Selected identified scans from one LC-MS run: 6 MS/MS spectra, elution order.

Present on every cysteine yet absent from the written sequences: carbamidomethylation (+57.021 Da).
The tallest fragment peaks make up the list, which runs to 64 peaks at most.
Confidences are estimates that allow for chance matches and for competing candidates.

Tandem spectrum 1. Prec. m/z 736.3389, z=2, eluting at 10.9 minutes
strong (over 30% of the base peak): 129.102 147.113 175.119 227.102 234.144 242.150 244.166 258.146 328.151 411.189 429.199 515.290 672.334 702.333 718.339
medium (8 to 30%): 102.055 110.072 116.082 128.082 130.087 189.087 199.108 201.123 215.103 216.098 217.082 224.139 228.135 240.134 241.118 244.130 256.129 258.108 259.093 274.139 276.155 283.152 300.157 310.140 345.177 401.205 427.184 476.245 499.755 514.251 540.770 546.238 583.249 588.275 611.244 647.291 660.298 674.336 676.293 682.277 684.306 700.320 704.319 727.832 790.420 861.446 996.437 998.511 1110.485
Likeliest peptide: SEQEHASNLNQSK, 0.90
Matched intensity: 28%
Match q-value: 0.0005
Interpreted peaks:
y1: 147.113
y2: 234.144
y4: 476.245
y7: 790.420
y8: 861.446
y9: 998.511
y9²⁺: 499.755
b2: 217.082
b5: 611.244
b6: 682.277
b9: 996.437
b10: 1110.485
y1-H2O: 129.102
y1-NH3: 130.087
y3-NH3: 345.177
y12-NH3²⁺: 684.306
a2: 189.087
a5: 583.249
parent-NH3²⁺: 727.832
imm. E: 102.055
imm. H: 110.072

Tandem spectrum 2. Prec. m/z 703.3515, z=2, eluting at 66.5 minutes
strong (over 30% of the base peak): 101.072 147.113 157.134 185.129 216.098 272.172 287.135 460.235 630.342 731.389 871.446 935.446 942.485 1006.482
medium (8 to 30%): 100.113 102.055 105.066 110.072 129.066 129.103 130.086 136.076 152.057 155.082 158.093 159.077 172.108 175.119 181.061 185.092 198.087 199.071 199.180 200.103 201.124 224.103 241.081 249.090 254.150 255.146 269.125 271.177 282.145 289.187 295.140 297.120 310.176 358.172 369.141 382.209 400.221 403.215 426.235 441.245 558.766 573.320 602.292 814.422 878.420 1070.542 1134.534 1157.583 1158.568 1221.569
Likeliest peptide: LASQAGM(ox)TGIGMPR, 0.99
Matched intensity: 76%
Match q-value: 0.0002
Interpreted peaks:
y1: 175.119
y2: 272.172
y3: 403.215
y4: 460.235
y5: 573.320
y6: 630.342
y7: 731.389
y8: 878.420
y9: 935.446
y10: 1006.482
y12: 1221.569
b2: 185.129
b4: 400.221
b12: 1134.534
y1-NH3: 158.093
y2-NH3: 255.146
y8-CH4SO: 814.422
y9-CH4SO: 871.446
y10-CH4SO: 942.485
y11-CH4SO: 1070.542
y11-H2O²⁺: 558.766
y12-CH4SO: 1157.583
b3-H2O: 254.150
b4-H2O: 382.209
a2: 157.134
internal AG: 129.066
internal AS: 159.077
internal QA-CO: 172.108
internal SQ-H2O: 198.087
internal QA: 200.103
internal SQ: 216.098
internal M(ox)T: 249.090
internal ASQ-H2O: 269.125
internal ASQ: 287.135
internal ASQA: 358.172
imm. Q: 101.072

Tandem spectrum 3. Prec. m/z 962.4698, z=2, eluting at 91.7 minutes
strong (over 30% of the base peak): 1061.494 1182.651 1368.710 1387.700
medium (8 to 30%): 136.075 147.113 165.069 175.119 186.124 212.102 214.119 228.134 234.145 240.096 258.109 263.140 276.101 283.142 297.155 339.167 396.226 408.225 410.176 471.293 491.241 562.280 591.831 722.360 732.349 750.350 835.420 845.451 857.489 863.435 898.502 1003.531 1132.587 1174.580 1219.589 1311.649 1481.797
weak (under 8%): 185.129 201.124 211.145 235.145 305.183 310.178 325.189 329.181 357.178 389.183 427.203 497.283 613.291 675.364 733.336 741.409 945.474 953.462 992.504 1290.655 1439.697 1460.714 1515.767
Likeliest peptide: EQVQQHIPESAEELMR, 0.90
Matched intensity: 35%
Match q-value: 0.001
Interpreted peaks:
y1: 175.119
y9: 1061.494
y10: 1174.580
y11: 1311.649
y12: 1439.697
b2: 258.109
b3: 357.178
b5: 613.291
b6: 750.350
b7: 863.435
b2-H2O: 240.096
b3-H2O: 339.167
b6-H2O: 732.349
b6-NH3: 733.336
a3: 329.181
a6: 722.360
parent-H2O²⁺: 953.462

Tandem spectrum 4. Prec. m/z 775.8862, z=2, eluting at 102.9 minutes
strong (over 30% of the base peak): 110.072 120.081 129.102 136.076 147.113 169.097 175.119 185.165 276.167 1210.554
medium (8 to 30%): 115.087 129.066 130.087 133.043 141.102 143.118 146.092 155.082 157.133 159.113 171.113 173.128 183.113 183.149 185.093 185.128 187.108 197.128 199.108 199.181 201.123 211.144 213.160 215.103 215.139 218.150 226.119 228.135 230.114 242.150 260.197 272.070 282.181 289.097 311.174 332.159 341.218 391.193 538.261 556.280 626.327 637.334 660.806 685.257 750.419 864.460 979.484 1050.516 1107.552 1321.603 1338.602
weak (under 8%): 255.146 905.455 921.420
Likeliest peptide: VIQCADNLVFDTR, 0.99
Matched intensity: 44%
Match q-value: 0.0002
Interpreted peaks:
y1: 175.119
y2: 276.167
y3: 391.193
y4: 538.261
y5: 637.334
y6: 750.419
y7: 864.460
y8: 979.484
y9: 1050.516
y10: 1210.554
y11: 1338.602
b2: 213.160
b3: 341.218
y11-H2O²⁺: 660.806
a2: 185.165
internal NL: 228.135
internal IQ: 242.150
internal QC: 289.097
imm. F: 120.081
imm. C(cam): 133.043

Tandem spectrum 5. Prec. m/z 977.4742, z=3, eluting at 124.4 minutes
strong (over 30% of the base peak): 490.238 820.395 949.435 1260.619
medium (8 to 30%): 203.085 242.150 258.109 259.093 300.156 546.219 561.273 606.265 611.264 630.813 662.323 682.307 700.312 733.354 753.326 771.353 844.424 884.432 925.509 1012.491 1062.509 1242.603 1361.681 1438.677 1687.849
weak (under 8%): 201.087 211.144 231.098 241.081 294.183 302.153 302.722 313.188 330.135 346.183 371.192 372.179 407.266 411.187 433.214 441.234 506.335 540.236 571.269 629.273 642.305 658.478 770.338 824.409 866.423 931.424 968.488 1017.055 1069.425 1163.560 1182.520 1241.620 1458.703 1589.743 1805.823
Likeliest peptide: EELGEAAAIQISENNTPTIESATAGSGGGR, 0.99
Matched intensity: 75%
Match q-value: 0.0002
Interpreted peaks:
y4: 346.183
y5: 433.214
y6: 490.238
y7: 561.273
y8: 662.323
y9: 733.354
y10: 820.395
y11: 949.435
y12: 1062.509
y13: 1163.560
y14: 1260.619
y14²⁺: 630.813
y15: 1361.681
y17: 1589.743
y19: 1805.823
b2: 259.093
b3: 372.179
b6: 629.273
b7: 700.312
b8: 771.353
b9: 884.432
b10: 1012.491
y11-H2O: 931.424
y14-H2O: 1242.603
y16-NH3: 1458.703
b2-H2O: 241.081
b4-H2O: 411.187
b5-H2O: 540.236
b6-H2O: 611.264
b7-H2O: 682.307
b9-H2O: 866.423
b14-NH3: 1438.677
a2: 231.098
internal EA: 201.087
internal IQ: 242.150
internal GEA: 258.109
internal ELG: 300.156
internal AIQ: 313.188
internal LGEA: 371.192
internal PTIE: 441.234

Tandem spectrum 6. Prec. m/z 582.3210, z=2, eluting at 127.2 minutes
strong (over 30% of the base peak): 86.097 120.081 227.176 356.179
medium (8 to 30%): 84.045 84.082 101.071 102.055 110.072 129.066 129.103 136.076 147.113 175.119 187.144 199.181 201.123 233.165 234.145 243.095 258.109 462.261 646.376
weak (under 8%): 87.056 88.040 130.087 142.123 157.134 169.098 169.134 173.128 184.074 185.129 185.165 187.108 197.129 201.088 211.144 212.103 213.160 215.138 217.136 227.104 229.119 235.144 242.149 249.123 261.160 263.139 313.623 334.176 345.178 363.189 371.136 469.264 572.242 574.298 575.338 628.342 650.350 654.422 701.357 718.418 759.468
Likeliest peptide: GAEFLALVESK, 0.99
Matched intensity: 43%
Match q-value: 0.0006
Interpreted peaks:
y1: 147.113
y2: 234.145
y3: 363.189
y4: 462.261
y5: 575.338
y6: 646.376
y7: 759.468
b2: 129.066
b3: 258.109
y1-H2O: 129.103
y1-NH3: 130.087
y3-H2O: 345.178
a2: 101.071
imm. E-H2O: 84.045
imm. K-NH3: 84.082
imm. L/I: 86.097
imm. E: 102.055
imm. F: 120.081

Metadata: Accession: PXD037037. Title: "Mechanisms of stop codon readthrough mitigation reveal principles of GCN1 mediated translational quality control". The study covers Caenorhabditis elegans and Homo sapiens. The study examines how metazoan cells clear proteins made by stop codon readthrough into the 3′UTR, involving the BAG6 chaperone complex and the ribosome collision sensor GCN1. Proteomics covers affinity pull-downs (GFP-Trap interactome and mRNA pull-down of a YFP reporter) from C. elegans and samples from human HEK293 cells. Protein digestion was performed with trypsin. Fragmentation: HCD; instrument: Q Exactive HF.